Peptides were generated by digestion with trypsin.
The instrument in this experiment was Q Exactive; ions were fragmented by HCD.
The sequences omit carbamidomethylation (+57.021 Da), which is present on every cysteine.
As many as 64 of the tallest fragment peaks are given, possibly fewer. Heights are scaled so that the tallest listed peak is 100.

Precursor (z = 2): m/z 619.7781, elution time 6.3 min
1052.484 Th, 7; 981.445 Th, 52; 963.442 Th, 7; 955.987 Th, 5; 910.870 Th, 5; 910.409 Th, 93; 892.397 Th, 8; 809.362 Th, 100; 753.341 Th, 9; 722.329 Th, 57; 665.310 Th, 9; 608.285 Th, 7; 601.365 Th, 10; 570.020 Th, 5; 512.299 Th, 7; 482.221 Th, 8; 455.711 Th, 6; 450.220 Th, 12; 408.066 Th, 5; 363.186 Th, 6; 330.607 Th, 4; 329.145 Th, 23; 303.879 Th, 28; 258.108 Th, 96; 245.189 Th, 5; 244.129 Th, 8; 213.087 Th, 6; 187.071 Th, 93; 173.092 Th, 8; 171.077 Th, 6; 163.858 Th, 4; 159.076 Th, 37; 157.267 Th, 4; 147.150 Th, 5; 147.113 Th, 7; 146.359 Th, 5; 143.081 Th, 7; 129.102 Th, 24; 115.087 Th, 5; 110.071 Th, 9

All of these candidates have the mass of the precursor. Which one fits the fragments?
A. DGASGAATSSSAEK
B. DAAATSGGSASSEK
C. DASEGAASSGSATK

DAAATSGGSASSEK, option B. Match counts for b and y ions: 2 for A, 14 for B and 3 for C.

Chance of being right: 99%
Assignments:
y1 +K	147.113
y3 +SE	363.186
y4 +S	450.220
y6 +SA	608.285
y7 +G	665.310
y8 +G	722.329
y9 +S	809.362
y10 +T	910.409
y10++	455.711
y11 +A	981.445
y12 +A	1052.484
b2 +DA	187.071
b3 +A	258.108
b4 +A	329.145
y1-H2O	129.102
y10-H2O	892.397
y11-H2O	963.442
y11-H2O++	482.221
a2	159.076
int(AA-CO)	115.087
int(AA)	143.081
int(AT)	173.092
int(AAT)	244.129